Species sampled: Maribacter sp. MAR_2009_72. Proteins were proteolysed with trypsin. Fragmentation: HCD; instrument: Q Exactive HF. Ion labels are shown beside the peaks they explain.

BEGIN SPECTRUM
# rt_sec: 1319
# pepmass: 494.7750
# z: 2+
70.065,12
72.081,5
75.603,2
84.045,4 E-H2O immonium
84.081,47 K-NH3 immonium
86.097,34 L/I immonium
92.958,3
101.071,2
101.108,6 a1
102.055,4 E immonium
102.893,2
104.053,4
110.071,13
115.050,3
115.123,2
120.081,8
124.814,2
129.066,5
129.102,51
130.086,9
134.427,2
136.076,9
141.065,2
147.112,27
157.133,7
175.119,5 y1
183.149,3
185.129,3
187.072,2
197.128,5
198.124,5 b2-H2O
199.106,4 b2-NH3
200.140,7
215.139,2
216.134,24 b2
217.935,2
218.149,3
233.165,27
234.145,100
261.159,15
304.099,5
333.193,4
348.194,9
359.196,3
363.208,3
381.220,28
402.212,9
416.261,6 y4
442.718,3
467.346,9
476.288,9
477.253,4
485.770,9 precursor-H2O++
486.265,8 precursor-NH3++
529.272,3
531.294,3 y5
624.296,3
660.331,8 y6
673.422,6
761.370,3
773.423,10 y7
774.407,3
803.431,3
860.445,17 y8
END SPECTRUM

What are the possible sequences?
KSIEDAGLR, high